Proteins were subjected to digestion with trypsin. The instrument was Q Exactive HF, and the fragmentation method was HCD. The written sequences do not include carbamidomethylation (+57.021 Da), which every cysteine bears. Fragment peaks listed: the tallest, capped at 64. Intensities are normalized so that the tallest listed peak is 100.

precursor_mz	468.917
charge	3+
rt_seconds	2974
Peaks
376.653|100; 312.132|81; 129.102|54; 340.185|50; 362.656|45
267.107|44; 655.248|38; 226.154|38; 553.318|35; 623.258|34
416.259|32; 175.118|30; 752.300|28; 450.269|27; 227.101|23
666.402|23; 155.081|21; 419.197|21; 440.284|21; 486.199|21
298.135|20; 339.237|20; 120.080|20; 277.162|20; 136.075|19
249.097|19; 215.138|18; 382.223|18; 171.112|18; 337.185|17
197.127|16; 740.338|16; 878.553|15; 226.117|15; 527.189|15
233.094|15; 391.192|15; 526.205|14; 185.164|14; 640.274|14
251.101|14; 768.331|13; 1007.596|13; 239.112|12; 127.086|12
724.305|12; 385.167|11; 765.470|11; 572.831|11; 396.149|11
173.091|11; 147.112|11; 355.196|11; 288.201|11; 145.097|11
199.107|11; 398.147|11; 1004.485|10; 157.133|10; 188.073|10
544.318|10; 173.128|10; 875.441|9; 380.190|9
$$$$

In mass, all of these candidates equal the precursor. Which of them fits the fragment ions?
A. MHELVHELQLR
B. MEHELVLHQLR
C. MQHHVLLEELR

MEHELVLHQLR, choice B.

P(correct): 0.99
Marked peaks:
ion	m/z
y1	175.12
a2	233.09
y4(2+)	277.16
y2	288.20
y9(3+)	382.22
b3	398.15
y3	416.26
b4	527.19
y4	553.32
y9(2+)	572.83
b5	640.27
y5	666.40
y6	765.47
y7	878.55
y8	1007.60